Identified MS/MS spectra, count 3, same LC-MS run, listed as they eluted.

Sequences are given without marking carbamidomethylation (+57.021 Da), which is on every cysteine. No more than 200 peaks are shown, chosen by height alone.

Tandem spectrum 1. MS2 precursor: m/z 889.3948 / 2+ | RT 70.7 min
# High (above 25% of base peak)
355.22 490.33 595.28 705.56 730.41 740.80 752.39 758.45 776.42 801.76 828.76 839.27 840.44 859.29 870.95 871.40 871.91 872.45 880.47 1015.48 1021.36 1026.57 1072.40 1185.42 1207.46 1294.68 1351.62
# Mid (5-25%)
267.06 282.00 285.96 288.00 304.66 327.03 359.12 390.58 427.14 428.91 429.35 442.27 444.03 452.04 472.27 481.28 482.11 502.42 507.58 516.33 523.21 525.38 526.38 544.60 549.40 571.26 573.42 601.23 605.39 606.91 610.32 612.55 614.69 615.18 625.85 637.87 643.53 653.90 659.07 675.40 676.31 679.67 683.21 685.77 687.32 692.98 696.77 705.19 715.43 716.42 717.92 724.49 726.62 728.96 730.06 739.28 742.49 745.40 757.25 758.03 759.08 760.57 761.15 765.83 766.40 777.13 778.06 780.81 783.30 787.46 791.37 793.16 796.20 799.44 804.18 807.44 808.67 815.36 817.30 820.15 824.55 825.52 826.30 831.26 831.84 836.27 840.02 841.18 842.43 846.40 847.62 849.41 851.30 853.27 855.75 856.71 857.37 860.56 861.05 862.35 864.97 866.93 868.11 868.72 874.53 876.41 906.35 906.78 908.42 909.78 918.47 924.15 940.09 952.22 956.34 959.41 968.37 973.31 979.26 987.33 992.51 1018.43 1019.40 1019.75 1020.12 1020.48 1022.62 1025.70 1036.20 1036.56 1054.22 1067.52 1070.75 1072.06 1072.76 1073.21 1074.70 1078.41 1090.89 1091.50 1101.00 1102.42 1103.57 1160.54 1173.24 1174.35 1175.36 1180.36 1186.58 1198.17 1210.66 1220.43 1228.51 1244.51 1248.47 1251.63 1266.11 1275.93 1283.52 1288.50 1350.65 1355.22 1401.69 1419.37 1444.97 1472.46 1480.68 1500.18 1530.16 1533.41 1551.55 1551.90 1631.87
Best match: LIAEGSGEDDDADMALR - 0.99
Precursor mass error: -4.8 ppm
Cleavages seen: 11 of 16
Annotated peaks: y11 at 1207.46, y13 at 1351.62, y15²⁺ at 776.42, precursor-H2O²⁺ at 880.47, y12 at 1294.68, y9 at 1021.36, y4 at 490.33, y15 at 1551.55, y7 at 791.37, y14 at 1480.68, y5 at 605.39, b11 at 1102.42, y8 at 906.35, b13 at 1288.50, y6 at 676.31, b7-H2O at 610.32, b10 at 987.33, b6 at 571.26, b11 isotope at 1103.57

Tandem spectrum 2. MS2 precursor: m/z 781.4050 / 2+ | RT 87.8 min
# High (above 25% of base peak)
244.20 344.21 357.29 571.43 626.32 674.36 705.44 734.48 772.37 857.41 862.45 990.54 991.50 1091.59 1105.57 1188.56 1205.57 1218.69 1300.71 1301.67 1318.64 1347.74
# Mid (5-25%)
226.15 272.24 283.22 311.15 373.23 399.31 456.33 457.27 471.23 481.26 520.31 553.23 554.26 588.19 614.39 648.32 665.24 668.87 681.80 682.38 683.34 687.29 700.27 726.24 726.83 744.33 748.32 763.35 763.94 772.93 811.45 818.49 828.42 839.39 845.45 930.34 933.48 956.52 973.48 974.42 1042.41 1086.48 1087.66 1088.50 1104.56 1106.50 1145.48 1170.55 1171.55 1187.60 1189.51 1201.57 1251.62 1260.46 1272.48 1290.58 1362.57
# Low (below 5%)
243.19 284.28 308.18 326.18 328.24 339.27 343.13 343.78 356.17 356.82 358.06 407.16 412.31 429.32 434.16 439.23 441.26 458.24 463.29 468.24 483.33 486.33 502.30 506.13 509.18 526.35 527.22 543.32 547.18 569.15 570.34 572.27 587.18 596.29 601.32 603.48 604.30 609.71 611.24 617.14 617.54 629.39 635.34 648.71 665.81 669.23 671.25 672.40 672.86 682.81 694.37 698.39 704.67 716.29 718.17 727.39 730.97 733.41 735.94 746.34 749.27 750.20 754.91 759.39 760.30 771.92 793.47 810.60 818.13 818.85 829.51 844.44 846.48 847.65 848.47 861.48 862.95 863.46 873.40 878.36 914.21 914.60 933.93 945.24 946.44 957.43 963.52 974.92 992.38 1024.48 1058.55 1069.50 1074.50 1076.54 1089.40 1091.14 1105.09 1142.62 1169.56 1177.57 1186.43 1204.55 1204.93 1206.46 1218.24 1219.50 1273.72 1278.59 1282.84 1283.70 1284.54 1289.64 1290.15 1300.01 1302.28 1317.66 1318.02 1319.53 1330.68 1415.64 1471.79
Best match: TLELNEQYDVLPK - 0.99
Precursor mass error: -5.2 ppm
Cleavages seen: 10 of 12
Annotated peaks: b11 at 1318.64, y9 at 1105.57, y3 at 357.29, b10 at 1205.57, y8 at 991.50, y2 at 244.20, y10 at 1218.69, y7 at 862.45, y5 or b5 at 571.43, precursor-H2O²⁺ at 772.37, y6 at 734.48, y11 at 1347.74, b11-H2O at 1300.71, y11²⁺ at 674.36, b3 at 344.21, b10-NH3 at 1188.56, b10-H2O at 1187.60, b4 at 457.27, b6-NH3 at 683.34, b10-NH3 isotope at 1189.51, b6 at 700.27, y4 at 456.33, b8-H2O or y8-H2O at 973.48, b5-NH3 at 554.26, b7 at 828.42, b7-NH3 at 811.45, b5-H2O or y9²⁺ at 553.23, y2-H2O at 226.15, b6-H2O at 682.38, y9-H2O at 1087.66, y7-NH3 at 845.45, y3-H2O at 339.27, b7 isotope at 829.51, a4 at 429.32, b11 isotope at 1319.53, b3-H2O at 326.18, y8 isotope at 992.38, b12 at 1415.64, y10 isotope at 1219.50, a8 at 963.52, a5 at 543.32, y11-NH3 at 1330.68, y7-H2O at 844.44, b10 isotope at 1206.46, y7-NH3 isotope at 846.48, b4 isotope at 458.24

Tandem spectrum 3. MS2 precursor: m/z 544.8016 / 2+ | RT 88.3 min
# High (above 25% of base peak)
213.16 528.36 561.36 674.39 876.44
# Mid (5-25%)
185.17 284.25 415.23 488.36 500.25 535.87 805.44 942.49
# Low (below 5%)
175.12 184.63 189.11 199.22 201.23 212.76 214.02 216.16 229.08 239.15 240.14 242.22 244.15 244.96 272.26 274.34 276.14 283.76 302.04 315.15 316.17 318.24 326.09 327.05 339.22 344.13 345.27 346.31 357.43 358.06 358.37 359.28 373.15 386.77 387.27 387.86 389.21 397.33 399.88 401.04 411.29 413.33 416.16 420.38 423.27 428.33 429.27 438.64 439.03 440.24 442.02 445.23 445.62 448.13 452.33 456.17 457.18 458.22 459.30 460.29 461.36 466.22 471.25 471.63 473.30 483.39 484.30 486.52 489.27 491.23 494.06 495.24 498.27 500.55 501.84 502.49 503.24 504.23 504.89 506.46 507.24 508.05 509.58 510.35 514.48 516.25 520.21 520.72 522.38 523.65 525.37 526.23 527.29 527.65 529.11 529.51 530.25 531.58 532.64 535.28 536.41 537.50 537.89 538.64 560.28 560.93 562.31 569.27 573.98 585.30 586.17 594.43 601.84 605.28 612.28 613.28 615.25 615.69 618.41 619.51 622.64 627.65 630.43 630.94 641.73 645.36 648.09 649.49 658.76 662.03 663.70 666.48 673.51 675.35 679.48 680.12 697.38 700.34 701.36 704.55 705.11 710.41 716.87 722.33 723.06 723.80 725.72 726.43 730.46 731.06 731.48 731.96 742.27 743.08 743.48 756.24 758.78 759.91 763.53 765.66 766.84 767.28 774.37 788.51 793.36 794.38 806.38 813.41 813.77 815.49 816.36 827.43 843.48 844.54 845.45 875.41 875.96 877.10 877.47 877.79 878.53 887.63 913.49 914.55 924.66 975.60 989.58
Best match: VLAMLGDLEK - 0.99
Precursor mass error: -5.6 ppm
Cleavages seen: 8 of 9
Annotated peaks: y8 at 876.44, y5 at 561.36, b5 at 528.36, b2 at 213.16, y6 at 674.39, a2 at 185.17, y7 at 805.44, b3 at 284.25, b4 at 415.23, precursor-H2O²⁺ at 535.87, a5 at 500.25, b9 at 942.49, y4 at 504.23, a4 at 387.27, y9 at 989.58, b6 at 585.30, y9²⁺ at 495.24, y8²⁺ at 438.64, y3 at 389.21, y6 isotope at 675.35, y7 isotope at 806.38, b6 isotope at 586.17, y5 isotope at 562.31, b4 isotope at 416.16

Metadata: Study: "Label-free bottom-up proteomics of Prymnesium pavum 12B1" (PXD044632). Source organism: Prymnesium parvum. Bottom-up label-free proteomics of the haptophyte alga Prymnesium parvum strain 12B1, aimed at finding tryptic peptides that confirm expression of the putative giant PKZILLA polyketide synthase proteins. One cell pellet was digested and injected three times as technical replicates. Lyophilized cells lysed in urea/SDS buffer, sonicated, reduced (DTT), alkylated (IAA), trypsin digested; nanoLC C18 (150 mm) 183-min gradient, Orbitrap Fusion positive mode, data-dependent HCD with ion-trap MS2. Conditions of this sample: strain: 12B1; material: lyophilized cell pellet; extract: tryptic peptides (urea/SDS lysate). Enzyme: trypsin. Measured on Orbitrap Fusion (CID). Fragment tolerance: 0.5 m/z.